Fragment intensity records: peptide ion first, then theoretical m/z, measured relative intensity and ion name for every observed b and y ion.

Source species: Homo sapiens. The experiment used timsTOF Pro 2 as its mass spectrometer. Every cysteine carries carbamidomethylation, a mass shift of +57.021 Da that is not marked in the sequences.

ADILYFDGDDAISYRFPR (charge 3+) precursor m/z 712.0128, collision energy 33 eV
-----
300.155 = 16 b3;
413.239 = 51 b4;
469.764 = 17 y7(2+);
505.283 = 100 y8(2+);
562.796 = 95 y9(2+);
648.820 = 88 y11(2+);
706.334 = 41 y12(2+);
779.868 = 95 y13(2+);
861.400 = 93 y14(2+);
917.942 = 73 y15(2+)
-----

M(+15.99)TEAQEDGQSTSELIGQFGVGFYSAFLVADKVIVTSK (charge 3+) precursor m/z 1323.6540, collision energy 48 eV
-----
449.170 = 51 b4;
577.229 = 14 b5;
706.271 = 46 b6;
739.435 = 14 y14(2+);
821.298 = 56 b7;
923.011 = 42 y17(2+);
1006.378 = 17 b9;
1167.131 = 100 y22(2+)
-----

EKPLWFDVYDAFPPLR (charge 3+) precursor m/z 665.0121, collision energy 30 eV
-----
241.658 = 84 y4(2+);
385.256 = 33 y3;
482.309 = 100 y4;
508.266 = 21 b8(2+);
629.377 = 22 y5;
647.311 = 19 b10(2+);
654.361 = 35 b5;
700.414 = 11 y6;
815.441 = 40 y7;
916.456 = 13 b7;
978.504 = 31 y8;
1015.525 = 20 b8;
1178.588 = 26 b9;
1364.652 = 10 b11
-----